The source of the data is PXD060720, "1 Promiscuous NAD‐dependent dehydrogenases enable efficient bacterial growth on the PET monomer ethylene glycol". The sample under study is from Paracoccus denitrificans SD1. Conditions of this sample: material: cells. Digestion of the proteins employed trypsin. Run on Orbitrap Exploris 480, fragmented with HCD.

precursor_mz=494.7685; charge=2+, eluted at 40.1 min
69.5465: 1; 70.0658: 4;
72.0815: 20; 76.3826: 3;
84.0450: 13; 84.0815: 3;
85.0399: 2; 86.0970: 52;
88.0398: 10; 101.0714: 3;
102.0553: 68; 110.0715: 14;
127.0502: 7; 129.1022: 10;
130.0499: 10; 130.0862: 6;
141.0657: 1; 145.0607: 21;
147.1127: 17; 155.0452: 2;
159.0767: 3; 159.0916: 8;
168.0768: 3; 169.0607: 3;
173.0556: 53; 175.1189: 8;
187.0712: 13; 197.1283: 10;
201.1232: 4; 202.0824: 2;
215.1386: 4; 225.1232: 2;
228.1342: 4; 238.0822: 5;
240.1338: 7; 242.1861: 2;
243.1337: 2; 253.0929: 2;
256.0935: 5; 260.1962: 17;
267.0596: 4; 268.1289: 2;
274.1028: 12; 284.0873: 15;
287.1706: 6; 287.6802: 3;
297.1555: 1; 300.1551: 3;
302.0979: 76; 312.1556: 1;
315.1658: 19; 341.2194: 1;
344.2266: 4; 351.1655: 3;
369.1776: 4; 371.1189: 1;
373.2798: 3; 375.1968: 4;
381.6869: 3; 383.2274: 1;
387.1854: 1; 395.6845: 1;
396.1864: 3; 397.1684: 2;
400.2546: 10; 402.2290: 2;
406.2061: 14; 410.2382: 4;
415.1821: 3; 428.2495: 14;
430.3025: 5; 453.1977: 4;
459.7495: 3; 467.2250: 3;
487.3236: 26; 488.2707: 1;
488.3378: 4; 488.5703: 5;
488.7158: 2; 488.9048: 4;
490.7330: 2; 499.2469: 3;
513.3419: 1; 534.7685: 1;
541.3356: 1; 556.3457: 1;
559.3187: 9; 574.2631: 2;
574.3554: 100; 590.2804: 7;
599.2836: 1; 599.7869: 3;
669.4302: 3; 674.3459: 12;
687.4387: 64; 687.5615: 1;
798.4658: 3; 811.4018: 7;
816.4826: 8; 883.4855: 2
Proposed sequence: DGEISGGLLK - 50%; or DGELSGGLLK - 50%
Mass alone cannot separate the I and L versions.
Fragment annotation, assuming the first: 84.0450 imm(E-H2O), 84.0815 imm(K-NH3), 86.0970 imm(L/I), 88.0398 a1, 102.0553 imm(E), 129.1022 y1-H2O, 130.0862 y1-NH3, 145.0607 a2, 147.1127 y1, 155.0452 b2-H2O, 159.0767 int(GE-CO), 169.0607 int(GE-H2O), 173.0556 b2, 187.0712 int(GE), 201.1232 int(IS), 202.0824 int(SGG), 215.1386 int(EI-CO), 225.1232 int(EI-H2O), 228.1342 int(GGL), 242.1861 y2-H2O, 243.1337 int(EI), 260.1962 y2, 274.1028 a3, 284.0873 b3-H2O, 287.6802 y6 2+, 300.1551 int(GEI), 302.0979 b3, 315.1658 int(ISGG), 341.2194 int(GGLL), 344.2266 y7 2+, 373.2798 y3, 387.1854 a4, 397.1684 b4-H2O, 415.1821 b4, 428.2495 y9-H2O 2+, 430.3025 y4, 487.3236 y5, 556.3457 y6-H2O, 574.3554 y6, 669.4302 y7-H2O, 687.4387 y7, 798.4658 y8-H2O, 816.4826 y8